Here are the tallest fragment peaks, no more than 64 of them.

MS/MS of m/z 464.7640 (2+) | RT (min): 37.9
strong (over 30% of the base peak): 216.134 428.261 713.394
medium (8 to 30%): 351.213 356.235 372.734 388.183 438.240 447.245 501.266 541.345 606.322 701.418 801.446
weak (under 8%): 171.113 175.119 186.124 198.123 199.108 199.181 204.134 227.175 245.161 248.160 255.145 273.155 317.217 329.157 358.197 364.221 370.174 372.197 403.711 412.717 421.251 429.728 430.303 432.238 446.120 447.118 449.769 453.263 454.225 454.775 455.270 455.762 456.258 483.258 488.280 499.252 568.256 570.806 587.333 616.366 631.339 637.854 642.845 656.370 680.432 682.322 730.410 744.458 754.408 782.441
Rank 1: SKGDIPGVR, very high, 99%
Modified residues: none
Chemical formula: C39H69N13O13
Precursor mass error: -0.4 ppm
Observed mass: 927.513 Da
Residues whose order the peaks leave open: P6-V8
Assignments:
y1: 175.119
int KG: 186.124
b2-H2O: 198.123
b2-NH3: 199.108
b2: 216.134
a3: 245.161
b3-H2O: 255.145
b3: 273.155
b4-H2O: 370.174
b4: 388.183
y8(2+): 421.251
y4: 428.261
prec-H2O(2+): 455.762
b5-H2O: 483.258
b5: 501.266
y5: 541.345
y6: 656.370
y7: 713.394
b8: 754.408

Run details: The sample: organism: acid mine drainage microbial community; material: biofilm; time: time point 0; setting: laboratory bioreactor, 40 °C, aerobic. Peptides were produced with trypsin as the protease. The spectra come from LTQ Orbitrap Velos, and fragmentation was by CID.